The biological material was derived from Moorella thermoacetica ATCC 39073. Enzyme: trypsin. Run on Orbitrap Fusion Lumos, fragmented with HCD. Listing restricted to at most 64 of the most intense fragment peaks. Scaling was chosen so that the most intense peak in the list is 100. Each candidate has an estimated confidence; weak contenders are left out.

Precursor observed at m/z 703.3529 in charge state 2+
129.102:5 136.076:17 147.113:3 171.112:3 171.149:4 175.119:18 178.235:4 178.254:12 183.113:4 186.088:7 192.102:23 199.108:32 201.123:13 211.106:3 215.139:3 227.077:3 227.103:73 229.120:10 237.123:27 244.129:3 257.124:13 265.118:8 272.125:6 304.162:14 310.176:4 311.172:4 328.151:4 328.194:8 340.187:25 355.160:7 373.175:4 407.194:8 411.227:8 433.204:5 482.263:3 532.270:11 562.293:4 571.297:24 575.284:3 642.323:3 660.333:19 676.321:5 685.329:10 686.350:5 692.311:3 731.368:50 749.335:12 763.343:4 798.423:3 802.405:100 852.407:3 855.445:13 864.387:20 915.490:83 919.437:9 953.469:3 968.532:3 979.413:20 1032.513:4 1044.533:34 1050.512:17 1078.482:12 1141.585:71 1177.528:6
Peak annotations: y1 +K at 147.113 | y7 at 852.407 | y8 +T at 953.469 | y9 +P at 1050.512 | b3 +AGG at 186.088 | b4 +A at 257.124 | y1-H2O at 129.102 | y2-H2O at 244.129 | y9-H2O at 1032.513 | imm(Y) at 136.076
Putative IDs: {"AGGAVPTAYDQIDK": "90%"}
Modifications: none; Formula: C61H96N16O22; Monoisotopic mass: 1404.6885 Da; Share of listed intensity explained: 8%; Cleavages seen: 6 of 13; Order not fixed by the main ion series: A1-G3, A8-D13
Likely interfering peptide: DGVTLGIGAGQM(ox)NR, 2+, precursor 702.85. Ions: y1 at 175.119 | b3 at 272.125 | b4 at 373.175 | y6 at 692.311 | y7 at 749.335 | y9 at 919.437